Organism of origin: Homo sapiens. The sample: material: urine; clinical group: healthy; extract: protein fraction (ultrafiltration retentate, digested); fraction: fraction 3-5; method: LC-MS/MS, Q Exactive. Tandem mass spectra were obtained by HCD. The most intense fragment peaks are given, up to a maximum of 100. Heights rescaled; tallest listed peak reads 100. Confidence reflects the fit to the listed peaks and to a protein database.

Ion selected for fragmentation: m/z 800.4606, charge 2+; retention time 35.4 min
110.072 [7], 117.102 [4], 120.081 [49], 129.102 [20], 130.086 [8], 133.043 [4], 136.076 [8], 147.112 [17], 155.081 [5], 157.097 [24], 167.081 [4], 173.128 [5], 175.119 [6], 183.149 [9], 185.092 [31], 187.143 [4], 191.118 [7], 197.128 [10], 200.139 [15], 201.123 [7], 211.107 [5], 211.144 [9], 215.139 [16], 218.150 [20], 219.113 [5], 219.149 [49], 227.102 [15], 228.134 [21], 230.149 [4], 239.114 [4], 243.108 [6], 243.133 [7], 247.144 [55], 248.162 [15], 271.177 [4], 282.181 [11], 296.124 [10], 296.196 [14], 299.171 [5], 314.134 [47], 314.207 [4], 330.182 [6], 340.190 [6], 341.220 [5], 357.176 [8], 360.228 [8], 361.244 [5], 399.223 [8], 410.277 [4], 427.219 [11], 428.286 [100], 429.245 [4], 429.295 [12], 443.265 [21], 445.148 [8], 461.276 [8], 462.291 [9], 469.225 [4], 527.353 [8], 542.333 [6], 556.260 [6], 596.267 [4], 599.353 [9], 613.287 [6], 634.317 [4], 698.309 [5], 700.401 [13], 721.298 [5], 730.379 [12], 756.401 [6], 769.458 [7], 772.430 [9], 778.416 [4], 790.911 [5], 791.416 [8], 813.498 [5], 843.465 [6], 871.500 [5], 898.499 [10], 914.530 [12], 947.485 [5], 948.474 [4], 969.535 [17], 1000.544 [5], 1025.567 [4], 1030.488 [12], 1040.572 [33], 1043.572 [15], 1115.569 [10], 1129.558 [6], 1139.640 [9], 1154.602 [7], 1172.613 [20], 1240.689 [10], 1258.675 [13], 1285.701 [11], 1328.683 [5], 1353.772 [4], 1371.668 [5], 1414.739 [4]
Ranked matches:
  FVLTVAAENQVPLAK - 99%
Modifications: none
Chemical formula: C74H122N18O21
Calculated monoisotopic mass: 1598.9032 Da
Precursor mass error: +2.2 ppm
Matched intensity: 50%
Backbone bonds with an ion: 11 of 14
Observed mass: 1598.907 Da
Residues the ladder does not order: F1-V2, N9-Q10, P12-L13
Explained peaks: {"120.081": "immonium F", "129.102": "y1-H2O", "130.086": "y1-NH3", "147.112": "y1", "183.149": "internal PL-CO", "187.143": "internal LT-CO", "197.128": "internal VP", "200.139": "y2-H2O", "201.123": "y2-NH3", "211.144": "internal PL", "215.139": "internal LT", "218.150": "y2", "219.149": "a2", "228.134": "internal QV", "243.108": "internal NQ", "247.144": "b2", "282.181": "internal PLA", "314.207": "y3-NH3", "360.228": "b3", "410.277": "y4-H2O", "428.286": "y4", "443.265": "b4-H2O", "461.276": "b4", "527.353": "y5", "542.333": "b5-H2O", "769.458": "y7", "898.499": "y8", "969.535": "y9", "1040.572": "y10", "1139.640": "y11", "1240.689": "y12", "1353.772": "y13"}